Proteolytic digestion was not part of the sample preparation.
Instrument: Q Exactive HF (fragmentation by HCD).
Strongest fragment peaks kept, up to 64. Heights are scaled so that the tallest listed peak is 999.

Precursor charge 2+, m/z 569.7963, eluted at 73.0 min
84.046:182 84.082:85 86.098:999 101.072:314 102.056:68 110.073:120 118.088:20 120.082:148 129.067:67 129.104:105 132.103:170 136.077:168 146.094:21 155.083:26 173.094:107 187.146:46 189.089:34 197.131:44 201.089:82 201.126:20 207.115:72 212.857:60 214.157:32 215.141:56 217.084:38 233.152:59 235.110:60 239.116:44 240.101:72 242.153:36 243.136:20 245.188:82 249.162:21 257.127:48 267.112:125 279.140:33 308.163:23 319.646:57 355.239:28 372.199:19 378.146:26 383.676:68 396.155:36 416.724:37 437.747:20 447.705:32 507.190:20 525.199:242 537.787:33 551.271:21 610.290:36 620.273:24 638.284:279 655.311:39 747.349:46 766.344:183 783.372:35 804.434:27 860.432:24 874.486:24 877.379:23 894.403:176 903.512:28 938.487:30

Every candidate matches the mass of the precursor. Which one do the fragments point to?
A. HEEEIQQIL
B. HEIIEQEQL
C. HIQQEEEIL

A

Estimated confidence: very strong, 99%
Assigned peaks: {"84.046": "immonium E-H2O", "86.098": "immonium L/I", "101.072": "immonium Q", "102.056": "immonium E", "110.073": "immonium H", "132.103": "y1", "214.157": "internal-IQ-CO", "215.141": "internal-EI-CO", "239.116": "a2", "242.153": "internal-IQ", "243.136": "internal-EI", "245.188": "y2", "257.127": "internal-QQ", "267.112": "b2", "319.646": "b5^2", "355.239": "y3-H2O", "378.146": "b3-H2O", "383.676": "b6^2", "396.155": "b3", "447.705": "b7^2", "507.190": "b4-H2O", "525.199": "b4", "610.290": "a5", "620.273": "b5-H2O", "638.284": "b5", "766.344": "b6", "877.379": "b7-NH3", "894.403": "b7"}